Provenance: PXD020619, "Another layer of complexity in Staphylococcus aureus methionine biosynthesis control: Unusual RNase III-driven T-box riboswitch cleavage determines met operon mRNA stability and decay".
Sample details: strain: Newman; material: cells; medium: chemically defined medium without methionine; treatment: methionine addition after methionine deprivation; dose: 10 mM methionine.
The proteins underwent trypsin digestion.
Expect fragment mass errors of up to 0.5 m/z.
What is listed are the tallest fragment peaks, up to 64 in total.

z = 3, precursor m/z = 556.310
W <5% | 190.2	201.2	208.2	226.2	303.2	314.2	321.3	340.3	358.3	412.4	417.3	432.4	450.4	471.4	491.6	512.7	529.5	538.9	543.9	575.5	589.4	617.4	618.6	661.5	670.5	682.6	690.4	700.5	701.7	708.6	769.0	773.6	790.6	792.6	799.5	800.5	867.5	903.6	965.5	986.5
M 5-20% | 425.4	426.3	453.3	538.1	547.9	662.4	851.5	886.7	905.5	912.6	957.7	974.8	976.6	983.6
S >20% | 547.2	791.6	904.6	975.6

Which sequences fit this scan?
ELK[Label:13C(6)15N(2)]AHLQM[Oxidation]LEER[Label:13C(6)15N(4)]K[Label:13C(6)15N(2)] - 0.90

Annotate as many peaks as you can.
303.2 y2-H2O, 321.3 y2, 700.5 b6, 957.7 b8-H2O, 975.6 b8, 976.6 b8 13C

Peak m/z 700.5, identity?
At m/z 700.5 the ion is b6, which denotes the first 6 residues (ELKAHL), charge 1+.

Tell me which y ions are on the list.
y2.

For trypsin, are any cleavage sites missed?
Missed cleavages: none.

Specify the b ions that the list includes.
b6 and b8.